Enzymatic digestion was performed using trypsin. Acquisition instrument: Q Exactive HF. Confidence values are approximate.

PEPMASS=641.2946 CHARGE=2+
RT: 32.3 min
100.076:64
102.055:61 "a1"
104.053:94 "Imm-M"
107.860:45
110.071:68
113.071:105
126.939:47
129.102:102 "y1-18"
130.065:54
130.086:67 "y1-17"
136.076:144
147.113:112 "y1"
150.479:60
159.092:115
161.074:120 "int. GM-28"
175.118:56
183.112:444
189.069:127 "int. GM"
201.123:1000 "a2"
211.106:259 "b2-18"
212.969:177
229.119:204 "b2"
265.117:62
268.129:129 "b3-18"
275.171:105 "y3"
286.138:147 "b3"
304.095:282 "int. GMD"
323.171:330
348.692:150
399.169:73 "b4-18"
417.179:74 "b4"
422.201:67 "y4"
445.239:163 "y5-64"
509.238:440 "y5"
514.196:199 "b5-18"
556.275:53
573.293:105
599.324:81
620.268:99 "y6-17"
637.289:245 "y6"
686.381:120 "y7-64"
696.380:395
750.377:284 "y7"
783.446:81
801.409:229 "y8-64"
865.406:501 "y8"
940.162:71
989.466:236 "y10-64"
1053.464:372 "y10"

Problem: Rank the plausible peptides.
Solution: EVGMDLQSM[+15.9949]GAK [99%]

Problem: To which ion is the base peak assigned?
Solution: m/z 201.123 represents a2, namely the first 2 residues (EV), charge 1+, minus CO.

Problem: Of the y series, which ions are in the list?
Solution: y1, y3, y4, y5, y6, y7, y8 and y10.

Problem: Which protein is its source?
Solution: Hydroxyacid-oxoacid transhydrogenase, mitochondrial (ADHFE1, A6QP15), residues 62 to 73.

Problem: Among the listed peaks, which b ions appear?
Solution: b2, b3 and b4.